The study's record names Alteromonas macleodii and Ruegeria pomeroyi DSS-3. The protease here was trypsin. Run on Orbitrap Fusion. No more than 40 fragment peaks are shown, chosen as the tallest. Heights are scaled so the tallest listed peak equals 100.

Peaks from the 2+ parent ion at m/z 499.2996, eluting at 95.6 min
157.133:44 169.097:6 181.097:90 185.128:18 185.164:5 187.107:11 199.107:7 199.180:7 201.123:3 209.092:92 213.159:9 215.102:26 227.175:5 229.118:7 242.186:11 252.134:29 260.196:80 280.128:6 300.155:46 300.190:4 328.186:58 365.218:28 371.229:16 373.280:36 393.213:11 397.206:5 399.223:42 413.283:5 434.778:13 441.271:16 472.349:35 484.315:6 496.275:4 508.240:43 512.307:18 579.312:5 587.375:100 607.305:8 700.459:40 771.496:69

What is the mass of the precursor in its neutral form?
Take the m/z, subtract 1.00728, multiply what remains by 2, and you get 996.585 Da.

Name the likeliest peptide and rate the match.
EPALDVILK [almost certain]

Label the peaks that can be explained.
m/z 587.375: y5
m/z 209.092: b2-H2O
m/z 260.196: y2
m/z 771.496: y7
m/z 328.186: int. LDV
m/z 300.155: int. ALD
m/z 157.133: int. AL-CO
m/z 508.240: b5-H2O
m/z 399.223: int. ALDV
m/z 700.459: y6
m/z 373.280: y3
m/z 472.349: y4
m/z 215.102: int. DV
m/z 185.128: int. AL
m/z 441.271: int. LDVI
m/z 434.778: y8²⁺
m/z 393.213: b4-H2O
m/z 242.186: y2-H2O
m/z 187.107: int. DV-CO
m/z 213.159: int. VI
m/z 607.305: b6-H2O
m/z 229.118: int. LD
m/z 199.107: a2
m/z 199.180: int. IL-CO
m/z 280.128: b3-H2O
m/z 169.097: int. PA
m/z 227.175: int. IL
m/z 185.164: int. VI-CO
m/z 397.206: int. PALD
m/z 496.275: int. PALDV
m/z 201.123: int. LD-CO

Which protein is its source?
Oligopeptide/dipeptide ABC transporter, permease protein (SPO3775, Q5LLZ0, Ruegeria pomeroyi), residues 84 to 92.

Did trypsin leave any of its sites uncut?
No missed sites.

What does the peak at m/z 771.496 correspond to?
m/z 771.496 represents y7, namely the last 7 residues (ALDVILK), charge 1+.

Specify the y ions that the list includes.
y2, y3, y4, y5, y6, y7 and y8.